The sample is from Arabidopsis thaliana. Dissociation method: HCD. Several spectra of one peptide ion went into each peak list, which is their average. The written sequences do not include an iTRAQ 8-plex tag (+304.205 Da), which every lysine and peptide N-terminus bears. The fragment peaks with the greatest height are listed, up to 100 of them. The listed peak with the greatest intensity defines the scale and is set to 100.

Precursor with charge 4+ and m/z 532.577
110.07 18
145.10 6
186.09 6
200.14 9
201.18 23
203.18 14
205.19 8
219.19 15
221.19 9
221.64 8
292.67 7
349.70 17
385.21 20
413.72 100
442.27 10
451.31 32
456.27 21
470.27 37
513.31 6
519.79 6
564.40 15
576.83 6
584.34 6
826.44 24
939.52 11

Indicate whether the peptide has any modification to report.
No, there is none to report.

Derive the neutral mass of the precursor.
M = (m/z − 1.00728) × 4 = 2126.279 Da.

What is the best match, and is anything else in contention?
HAANAGLVNALNLIK [99%]

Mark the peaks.
y1 451.31, y2 564.40, b1 442.27, b1++ 221.64, b2 513.31, b3 584.34, b3++ 292.67, b4++ 349.70, b5++ 385.21, b6 826.44, b6++ 413.72, b7 939.52, b7++ 470.27, b8++ 519.79, b9++ 576.83, AN internal 186.09, H immonium 110.07

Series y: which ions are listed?
y1 and y2.

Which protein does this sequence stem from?
L-ascorbate peroxidase S, chloroplastic/mitochondrial (APXS, Q42592), residues 163 to 177.

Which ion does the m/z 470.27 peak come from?
For m/z 470.27, the assignment is b7++: the first 7 residues (HAANAGL), charge 2+.

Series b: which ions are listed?
b1, b2, b3, b4, b5, b6, b7, b8 and b9.